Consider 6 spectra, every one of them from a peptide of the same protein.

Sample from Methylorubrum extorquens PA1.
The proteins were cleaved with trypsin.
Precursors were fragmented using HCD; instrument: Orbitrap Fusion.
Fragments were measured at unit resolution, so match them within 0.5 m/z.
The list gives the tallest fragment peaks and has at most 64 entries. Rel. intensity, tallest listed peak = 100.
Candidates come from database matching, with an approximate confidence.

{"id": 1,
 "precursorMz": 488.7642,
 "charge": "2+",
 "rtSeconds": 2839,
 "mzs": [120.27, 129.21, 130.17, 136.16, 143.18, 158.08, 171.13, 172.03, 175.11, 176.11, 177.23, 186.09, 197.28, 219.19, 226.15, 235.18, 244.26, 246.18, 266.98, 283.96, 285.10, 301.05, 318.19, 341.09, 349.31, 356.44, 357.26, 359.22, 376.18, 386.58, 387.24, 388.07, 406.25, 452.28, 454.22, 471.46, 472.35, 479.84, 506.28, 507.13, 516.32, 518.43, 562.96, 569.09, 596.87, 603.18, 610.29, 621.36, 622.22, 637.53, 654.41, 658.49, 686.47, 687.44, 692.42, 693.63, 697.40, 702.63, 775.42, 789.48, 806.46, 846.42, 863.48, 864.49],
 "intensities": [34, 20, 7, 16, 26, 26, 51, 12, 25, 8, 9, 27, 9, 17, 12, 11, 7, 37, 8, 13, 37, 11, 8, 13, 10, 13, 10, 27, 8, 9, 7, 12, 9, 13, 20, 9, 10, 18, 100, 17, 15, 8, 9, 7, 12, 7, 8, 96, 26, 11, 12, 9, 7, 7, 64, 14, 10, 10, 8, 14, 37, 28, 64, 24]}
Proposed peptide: LGNADFLAR
Reliability: high
Not ruled out: none
Peaks accounted for:
- immonium F, 120.27
- a2, 143.18
- y1-NH3, 158.08
- b2, 171.13
- y1, 175.11
- y2, 246.18
- b3, 285.10
- y3, 359.22
- b5-NH3, 454.22
- precursor-H2O^2, 479.84
- y4, 506.28
- y4 isotope, 507.13
- y5, 621.36
- y5 isotope, 622.22
- y6, 692.42
- y7, 806.46
- y8-NH3, 846.42
- y8, 863.48
- y8 isotope, 864.49

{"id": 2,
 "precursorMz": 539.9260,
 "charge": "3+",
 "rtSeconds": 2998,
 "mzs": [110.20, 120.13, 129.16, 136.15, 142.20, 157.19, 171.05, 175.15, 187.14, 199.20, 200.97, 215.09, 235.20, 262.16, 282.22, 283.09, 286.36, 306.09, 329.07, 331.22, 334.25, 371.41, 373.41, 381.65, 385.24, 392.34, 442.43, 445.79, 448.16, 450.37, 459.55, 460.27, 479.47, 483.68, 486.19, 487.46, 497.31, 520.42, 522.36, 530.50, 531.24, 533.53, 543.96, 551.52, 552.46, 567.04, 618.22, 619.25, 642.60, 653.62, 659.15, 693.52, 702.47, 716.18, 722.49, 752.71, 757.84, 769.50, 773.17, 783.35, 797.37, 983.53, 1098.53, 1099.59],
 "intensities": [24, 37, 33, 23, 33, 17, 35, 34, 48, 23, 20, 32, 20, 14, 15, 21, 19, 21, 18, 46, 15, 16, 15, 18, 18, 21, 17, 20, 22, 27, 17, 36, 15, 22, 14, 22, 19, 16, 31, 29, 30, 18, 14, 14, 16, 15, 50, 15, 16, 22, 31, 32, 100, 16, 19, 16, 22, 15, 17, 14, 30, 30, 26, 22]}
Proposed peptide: ITPAHDFNDFEVGR
Reliability: high
Not ruled out: none
Peaks accounted for:
- immonium H, 110.20
- immonium F, 120.13
- y1, 175.15
- a2, 187.14
- b2, 215.09
- y3, 331.22
- y4, 460.27
- b9-H2O^2, 497.31
- b5, 520.42
- y10^2, 618.22
- y12-H2O^2 or b12^2, 693.52
- y12^2, 702.47
- b13^2 or y6, 722.49
- y8, 983.53
- y9, 1098.53
- y9 isotope, 1099.59

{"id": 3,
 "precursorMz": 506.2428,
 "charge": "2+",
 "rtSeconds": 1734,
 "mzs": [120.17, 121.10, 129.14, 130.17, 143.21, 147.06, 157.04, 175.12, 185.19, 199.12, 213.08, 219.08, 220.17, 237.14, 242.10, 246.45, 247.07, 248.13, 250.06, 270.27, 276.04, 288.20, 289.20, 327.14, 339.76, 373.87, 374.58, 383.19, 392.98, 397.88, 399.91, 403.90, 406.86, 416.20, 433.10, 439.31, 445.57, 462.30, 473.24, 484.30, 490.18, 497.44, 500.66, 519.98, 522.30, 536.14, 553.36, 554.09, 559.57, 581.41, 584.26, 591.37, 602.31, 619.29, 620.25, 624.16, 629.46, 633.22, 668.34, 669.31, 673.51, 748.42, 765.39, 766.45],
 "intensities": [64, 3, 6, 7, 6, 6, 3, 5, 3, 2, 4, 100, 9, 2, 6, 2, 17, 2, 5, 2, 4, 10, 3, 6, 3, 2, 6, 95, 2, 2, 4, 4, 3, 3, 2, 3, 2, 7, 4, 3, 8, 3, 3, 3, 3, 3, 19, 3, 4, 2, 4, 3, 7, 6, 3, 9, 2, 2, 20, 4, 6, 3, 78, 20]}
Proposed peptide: FVPDNYEK
Reliability: high
Not ruled out: none
Peaks accounted for:
- y1-H2O, 129.14
- y1-NH3, 130.17
- y1, 147.06
- a2, 219.08
- b2, 247.07
- y6^2, 383.19
- y3, 439.31
- y4, 553.36
- y5, 668.34
- y5 isotope, 669.31
- y6, 765.39
- y6 isotope, 766.45

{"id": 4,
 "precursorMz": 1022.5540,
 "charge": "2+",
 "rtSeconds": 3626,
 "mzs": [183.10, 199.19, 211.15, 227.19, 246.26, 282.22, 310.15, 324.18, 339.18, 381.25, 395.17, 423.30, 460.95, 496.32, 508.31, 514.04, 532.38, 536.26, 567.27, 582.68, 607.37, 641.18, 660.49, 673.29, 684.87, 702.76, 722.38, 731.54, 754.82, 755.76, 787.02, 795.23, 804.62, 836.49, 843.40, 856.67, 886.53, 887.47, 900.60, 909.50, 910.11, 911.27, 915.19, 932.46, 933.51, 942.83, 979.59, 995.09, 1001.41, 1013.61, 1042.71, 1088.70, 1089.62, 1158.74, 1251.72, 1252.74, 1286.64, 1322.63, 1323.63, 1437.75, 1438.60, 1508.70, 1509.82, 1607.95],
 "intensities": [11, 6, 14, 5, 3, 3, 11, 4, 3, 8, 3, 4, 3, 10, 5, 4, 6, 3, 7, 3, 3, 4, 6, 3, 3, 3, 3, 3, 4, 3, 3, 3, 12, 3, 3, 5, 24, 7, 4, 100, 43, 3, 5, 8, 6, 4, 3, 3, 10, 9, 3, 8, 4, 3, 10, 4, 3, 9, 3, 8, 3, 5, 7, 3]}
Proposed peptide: LIPIVADAYSDPEKGTGAVK
Reliability: high
Not ruled out: none
Peaks accounted for:
- a2, 199.19
- b2, 227.19
- y2, 246.26
- b3, 324.18
- a5, 508.31
- y6, 532.38
- b6, 607.37
- y7, 660.49
- b7, 722.38
- y16^2, 804.62
- y9, 886.53
- y9 isotope, 887.47
- y18^2, 909.50
- y10, 1001.41
- precursor-H2O^2, 1013.61
- y11, 1088.70
- y11 isotope, 1089.62
- b11, 1158.74
- y12, 1251.72
- y12 isotope, 1252.74
- y13, 1322.63
- y13 isotope, 1323.63
- y14, 1437.75
- y14 isotope, 1438.60
- y15, 1508.70
- y16, 1607.95

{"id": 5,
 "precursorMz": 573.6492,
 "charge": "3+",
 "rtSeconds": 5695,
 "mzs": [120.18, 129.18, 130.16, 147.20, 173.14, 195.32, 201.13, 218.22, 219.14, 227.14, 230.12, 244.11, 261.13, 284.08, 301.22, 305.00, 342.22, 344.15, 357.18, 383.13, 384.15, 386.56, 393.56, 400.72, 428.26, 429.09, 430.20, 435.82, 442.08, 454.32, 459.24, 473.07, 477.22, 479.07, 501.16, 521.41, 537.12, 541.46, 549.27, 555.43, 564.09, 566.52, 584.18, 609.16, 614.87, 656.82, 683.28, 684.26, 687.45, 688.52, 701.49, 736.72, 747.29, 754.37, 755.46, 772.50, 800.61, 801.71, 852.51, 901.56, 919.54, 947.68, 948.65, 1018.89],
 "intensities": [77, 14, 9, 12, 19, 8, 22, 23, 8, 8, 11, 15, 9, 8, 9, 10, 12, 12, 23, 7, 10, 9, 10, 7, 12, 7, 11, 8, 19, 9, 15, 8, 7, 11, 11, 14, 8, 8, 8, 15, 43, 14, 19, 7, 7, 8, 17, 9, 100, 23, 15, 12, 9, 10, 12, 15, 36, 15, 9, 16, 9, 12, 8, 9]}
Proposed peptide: AETQATVAFLIDQIAK
Reliability: high
Not ruled out: none
Peaks accounted for:
- immonium F, 120.18
- y1-H2O, 129.18
- y1, 147.20
- a2, 173.14
- b2, 201.13
- y2, 218.22
- y7^2, 400.72
- b4, 430.20
- y4, 459.24
- y6, 687.45
- y6 isotope, 688.52
- b7, 701.49
- b8, 772.50
- y7, 800.61
- y7 isotope, 801.71
- b9-H2O, 901.56
- b9, 919.54
- y8, 947.68
- y8 isotope, 948.65

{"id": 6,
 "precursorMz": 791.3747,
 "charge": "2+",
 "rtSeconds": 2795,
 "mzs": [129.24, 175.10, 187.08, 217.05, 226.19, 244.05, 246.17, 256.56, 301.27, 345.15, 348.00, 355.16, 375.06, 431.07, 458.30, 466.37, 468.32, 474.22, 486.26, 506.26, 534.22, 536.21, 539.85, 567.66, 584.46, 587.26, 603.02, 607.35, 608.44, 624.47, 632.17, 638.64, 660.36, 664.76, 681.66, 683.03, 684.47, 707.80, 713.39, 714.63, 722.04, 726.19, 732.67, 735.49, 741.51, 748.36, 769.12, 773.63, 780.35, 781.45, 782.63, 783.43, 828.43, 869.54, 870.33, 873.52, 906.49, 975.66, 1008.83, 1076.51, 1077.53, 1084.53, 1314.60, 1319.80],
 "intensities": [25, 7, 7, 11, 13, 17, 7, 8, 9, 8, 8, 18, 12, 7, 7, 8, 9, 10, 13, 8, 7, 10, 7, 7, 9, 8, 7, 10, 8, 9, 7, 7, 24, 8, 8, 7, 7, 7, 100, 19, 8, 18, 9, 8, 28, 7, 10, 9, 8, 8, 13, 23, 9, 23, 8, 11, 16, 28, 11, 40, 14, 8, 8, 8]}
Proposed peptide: MMDKTFDPAAVEAR
Reliability: high
Not ruled out: none
Peaks accounted for:
- y1, 175.10
- y2, 246.17
- y3, 375.06
- y4, 474.22
- b4, 506.26
- y11^2, 603.02
- b5, 607.35
- y7, 713.39
- a6 or y13^2, 726.19
- precursor-H2O^2, 782.63
- y8, 828.43
- b7, 869.54
- y9, 975.66
- y10, 1076.51
- y10 isotope, 1077.53
- y12, 1319.80

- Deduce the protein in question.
  Valine--tRNA ligase (valS, A0AAX3WGP4).

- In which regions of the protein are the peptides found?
  MMDKTFDPAAVEAR (1-14), LIPIVADAYSDPEKGTGAVK (260-279), ITPAHDFNDFEVGR (280-293), FVPDNYEK (402-409), AETQATVAFLIDQIAK (691-706), LGNADFLAR (865-873).

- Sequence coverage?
  They account for 81 of the protein's 906 residues (9%).